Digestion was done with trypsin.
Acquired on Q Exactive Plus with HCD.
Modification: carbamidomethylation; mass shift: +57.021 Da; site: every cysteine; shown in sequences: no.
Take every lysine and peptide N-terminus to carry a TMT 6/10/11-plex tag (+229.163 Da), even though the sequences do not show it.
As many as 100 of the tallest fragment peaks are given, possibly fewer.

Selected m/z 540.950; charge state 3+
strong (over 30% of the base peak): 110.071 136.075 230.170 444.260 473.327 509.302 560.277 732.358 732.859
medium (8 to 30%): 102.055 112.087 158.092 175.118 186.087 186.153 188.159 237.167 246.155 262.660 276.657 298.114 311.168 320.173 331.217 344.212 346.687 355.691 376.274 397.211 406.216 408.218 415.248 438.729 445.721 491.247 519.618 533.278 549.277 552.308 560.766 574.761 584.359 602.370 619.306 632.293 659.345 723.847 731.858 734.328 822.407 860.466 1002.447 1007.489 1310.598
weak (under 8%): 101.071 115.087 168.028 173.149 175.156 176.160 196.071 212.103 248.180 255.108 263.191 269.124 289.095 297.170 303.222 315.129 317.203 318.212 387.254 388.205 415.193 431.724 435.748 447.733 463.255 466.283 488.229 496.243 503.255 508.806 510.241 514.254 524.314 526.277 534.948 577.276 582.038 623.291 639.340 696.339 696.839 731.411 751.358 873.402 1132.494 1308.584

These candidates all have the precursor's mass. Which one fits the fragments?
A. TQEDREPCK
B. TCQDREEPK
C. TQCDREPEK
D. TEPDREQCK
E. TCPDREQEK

TCQDREEPK (B). Looking at matched b and y ions, we get 3 for A, 14 for B, 10 for C, 4 for D and 4 for E.

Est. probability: 99%
Assignments: immonium Q = 101.071, immonium E = 102.055, immonium R-NH3 = 112.087, tag ion = 230.170, y2++ = 237.167, a1+ = 303.222, b1+ = 331.217, y1+ = 376.274, internal-REE = 415.193, y5-NH3++ = 435.748, y5++ = 444.260, b5++ = 445.721, a2+ = 463.255, y2+ = 473.327, b2+ = 491.247, b6++ = 510.241, prec-H2O+++ = 534.948, b7++ = 574.761, y3-H2O+ = 584.359, y3+ = 602.370, b3+ = 619.306, b8++ = 623.291, y4+ = 731.411, b4+ = 734.328, b5-NH3+ = 873.402, b6-NH3+ = 1002.447